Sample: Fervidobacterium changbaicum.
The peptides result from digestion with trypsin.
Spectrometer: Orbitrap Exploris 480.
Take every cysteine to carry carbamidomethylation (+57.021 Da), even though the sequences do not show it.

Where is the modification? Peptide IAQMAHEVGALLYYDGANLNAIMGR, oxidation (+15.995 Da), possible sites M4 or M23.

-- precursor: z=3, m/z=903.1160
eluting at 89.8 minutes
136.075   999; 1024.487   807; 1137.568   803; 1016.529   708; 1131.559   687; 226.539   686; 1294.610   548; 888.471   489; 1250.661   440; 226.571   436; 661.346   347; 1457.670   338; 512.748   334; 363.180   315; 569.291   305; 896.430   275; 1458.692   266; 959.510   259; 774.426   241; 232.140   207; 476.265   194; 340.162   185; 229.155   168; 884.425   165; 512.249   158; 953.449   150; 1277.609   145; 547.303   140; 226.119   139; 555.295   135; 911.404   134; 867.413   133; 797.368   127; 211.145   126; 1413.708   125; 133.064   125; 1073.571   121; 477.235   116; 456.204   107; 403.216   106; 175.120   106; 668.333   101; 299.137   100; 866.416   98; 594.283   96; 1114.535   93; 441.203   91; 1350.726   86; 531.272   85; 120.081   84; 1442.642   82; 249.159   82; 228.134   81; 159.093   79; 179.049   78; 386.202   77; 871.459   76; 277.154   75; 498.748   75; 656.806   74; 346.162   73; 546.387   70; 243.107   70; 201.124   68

Compatible with y10 at 1016.529, b10 at 1024.487 and b11 at 1137.568: M4. Not compatible: M23. Assigned site M4: IAQM[Oxidation]AHEVGALLYYDGANLNAIMGR.

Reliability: very strong
Peak labels: {"imm. Y": 136.075, "y1": 175.120, "internal-NL": 228.134, "y2": 232.140, "internal-GAN": 243.107, "internal-LY-CO": 249.159, "internal-LY": 277.154, "y3": 363.180, "y4": 476.265, "b9 2+": 477.235, "b10 2+": 512.748, "y5": 547.303, "b11 2+": 569.291, "y6": 661.346, "y7": 774.426, "b7": 797.368, "b16-NH3 2+": 866.416, "y8": 888.471, "b8": 896.430, "b9": 953.449, "y9": 959.510, "y10": 1016.529, "b10": 1024.487, "b11-CH4SO": 1073.571, "y11-NH3": 1114.535, "y11": 1131.559, "b11": 1137.568, "b12": 1250.661, "y12-NH3": 1277.609, "y12": 1294.610, "b13": 1413.708, "y13": 1457.670}